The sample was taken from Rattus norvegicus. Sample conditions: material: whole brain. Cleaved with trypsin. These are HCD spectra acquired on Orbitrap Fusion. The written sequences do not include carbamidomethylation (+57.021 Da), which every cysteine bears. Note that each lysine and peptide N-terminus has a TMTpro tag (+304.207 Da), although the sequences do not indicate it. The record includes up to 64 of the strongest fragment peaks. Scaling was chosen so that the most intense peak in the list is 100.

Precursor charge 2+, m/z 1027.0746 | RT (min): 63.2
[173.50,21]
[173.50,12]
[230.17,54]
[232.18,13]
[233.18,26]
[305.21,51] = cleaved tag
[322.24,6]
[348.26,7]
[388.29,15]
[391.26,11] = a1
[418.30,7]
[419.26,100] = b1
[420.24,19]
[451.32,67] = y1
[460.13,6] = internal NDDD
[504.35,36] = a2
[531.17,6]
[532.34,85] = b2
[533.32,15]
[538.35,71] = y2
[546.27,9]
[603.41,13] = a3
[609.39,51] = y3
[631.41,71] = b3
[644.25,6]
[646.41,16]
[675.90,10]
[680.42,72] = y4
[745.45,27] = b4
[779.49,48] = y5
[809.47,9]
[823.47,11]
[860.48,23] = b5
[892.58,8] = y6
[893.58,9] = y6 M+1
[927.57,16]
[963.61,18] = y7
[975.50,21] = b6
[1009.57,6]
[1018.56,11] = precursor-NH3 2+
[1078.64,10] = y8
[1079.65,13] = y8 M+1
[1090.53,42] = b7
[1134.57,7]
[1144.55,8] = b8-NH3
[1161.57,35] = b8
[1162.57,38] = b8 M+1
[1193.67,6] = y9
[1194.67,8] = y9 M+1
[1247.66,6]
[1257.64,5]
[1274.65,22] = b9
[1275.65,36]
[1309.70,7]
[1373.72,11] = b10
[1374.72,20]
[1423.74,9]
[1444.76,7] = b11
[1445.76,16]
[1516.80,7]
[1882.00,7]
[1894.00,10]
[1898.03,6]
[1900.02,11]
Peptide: NLVNDDDAIVAASK (prob. 0.99)
Modified residues: only the fixed ones; Formula: C76[13C]14H151N19[15N]4O30; Calculated mass: 2052.1348 Da; Precursor mass error: -0.1 ppm; Backbone bonds with an ion: 13 of 13; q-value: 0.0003; Observed mass: 2052.135 Da; Residues the ladder does not order: none